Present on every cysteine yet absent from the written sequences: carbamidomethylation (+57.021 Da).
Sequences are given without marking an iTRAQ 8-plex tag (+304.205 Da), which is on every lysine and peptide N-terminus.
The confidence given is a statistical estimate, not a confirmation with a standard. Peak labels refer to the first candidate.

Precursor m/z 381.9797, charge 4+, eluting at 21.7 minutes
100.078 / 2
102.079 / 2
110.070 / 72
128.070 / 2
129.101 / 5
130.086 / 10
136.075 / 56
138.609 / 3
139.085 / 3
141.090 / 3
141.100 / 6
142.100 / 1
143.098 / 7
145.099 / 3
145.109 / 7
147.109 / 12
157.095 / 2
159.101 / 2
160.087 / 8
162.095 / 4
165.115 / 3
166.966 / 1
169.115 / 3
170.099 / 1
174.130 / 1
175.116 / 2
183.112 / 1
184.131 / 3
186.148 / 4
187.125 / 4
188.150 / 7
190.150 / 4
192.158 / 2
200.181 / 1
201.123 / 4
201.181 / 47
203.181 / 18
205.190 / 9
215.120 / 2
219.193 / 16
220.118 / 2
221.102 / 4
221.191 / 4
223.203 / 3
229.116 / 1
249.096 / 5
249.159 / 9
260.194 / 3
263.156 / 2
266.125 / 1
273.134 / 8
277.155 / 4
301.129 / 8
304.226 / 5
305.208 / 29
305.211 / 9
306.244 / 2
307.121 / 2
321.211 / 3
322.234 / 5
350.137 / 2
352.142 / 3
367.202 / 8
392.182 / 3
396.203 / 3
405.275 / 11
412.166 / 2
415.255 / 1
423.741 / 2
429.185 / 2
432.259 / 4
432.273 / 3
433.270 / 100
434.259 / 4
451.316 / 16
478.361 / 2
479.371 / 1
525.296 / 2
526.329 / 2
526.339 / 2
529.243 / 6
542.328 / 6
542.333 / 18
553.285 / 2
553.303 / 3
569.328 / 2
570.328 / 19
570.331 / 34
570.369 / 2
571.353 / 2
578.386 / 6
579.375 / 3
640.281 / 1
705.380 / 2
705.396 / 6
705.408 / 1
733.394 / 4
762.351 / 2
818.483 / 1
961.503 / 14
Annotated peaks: 451.316 -> y1; 433.270 -> b1; 570.331 -> b2; 733.394 -> b3; 367.202 -> b3^2; 423.741 -> b4^2; 961.503 -> b5; 553.303 -> b2-NH3; 277.155 -> b2-NH3^2; 405.275 -> a1; 542.333 -> a2; 705.396 -> a3; 201.123 -> internal-ID-CO; 229.116 -> internal-ID; 273.134 -> internal-HY-CO; 301.129 -> internal-HY; 392.182 -> internal-YID; 529.243 -> internal-HYID; 110.070 -> imm. H; 136.075 -> imm. Y; 305.211 -> intact tag
Proposed peptide: QHYIDLK
Confidence: 0.98
Modified residues: only the fixed ones
Elemental formula: C56[13C]14H113N17[15N]2O18
Precursor mass error: -1.6 ppm
Matched intensity: 51%
Backbone bonds with an ion: 6 of 6
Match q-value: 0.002

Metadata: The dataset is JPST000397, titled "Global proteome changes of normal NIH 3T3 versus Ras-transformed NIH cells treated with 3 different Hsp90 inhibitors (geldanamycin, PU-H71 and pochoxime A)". Source species: Mus musculus. Protease used: trypsin. Note that the instrument was TripleTOF 5600.